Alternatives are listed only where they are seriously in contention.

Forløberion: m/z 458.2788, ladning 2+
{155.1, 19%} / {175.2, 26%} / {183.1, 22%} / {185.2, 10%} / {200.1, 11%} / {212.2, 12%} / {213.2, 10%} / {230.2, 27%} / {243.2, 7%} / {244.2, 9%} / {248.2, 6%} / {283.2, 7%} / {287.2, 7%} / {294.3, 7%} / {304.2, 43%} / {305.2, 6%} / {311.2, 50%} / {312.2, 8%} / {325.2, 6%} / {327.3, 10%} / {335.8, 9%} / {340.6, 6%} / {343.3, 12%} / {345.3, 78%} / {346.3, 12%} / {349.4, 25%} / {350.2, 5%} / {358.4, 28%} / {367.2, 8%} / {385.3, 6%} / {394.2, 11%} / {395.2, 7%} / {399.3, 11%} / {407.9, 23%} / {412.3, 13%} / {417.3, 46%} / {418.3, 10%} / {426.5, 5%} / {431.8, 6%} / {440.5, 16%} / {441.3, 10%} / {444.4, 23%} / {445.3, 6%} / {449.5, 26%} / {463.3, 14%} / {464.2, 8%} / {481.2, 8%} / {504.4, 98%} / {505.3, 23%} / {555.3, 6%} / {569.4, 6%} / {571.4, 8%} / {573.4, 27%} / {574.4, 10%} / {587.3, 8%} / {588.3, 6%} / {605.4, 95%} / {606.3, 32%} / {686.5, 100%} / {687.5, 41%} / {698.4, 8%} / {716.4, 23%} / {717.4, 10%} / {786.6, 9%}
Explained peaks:
* 686.5 = y6
* 345.3 = y3
* 687.5 = y6 isotope
* 573.4 = y5
* 230.2 = b2
* 449.5 = parent-H2O 2+
* 444.4 = y4
* 407.9 = y7 2+
* 212.2 = b2-H2O
* 343.3 = b3
* 574.4 = y5 isotope
* 571.4 = b5
* 287.2 = y5 2+
* 445.3 = y4 isotope
* 325.2 = b3-H2O
* 555.3 = y5-H2O
* 248.2 = y2
Putative peptide: TKIEVPTK
Estimated confidence: 0.99
Modifications: none
Calculated monoisotopic mass: 914.5437 Da
Mass error: -0.7 ppm
Bond coverage: 6 of 7
Measured neutral mass: 914.543 Da
Order not fixed by the main ion series: T7-K8

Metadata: Sample details: organism: enrichment culture (Acetobacterium wieringae and Comamonas sp.); material: cells; medium: H2/bicarbonate minimal medium; treatment: isoprene; time: 10 days. Enzyme: trypsin. The instrument was Orbitrap Fusion Lumos, and the fragmentation method was HCD. Fragment tolerance: 0.5 m/z.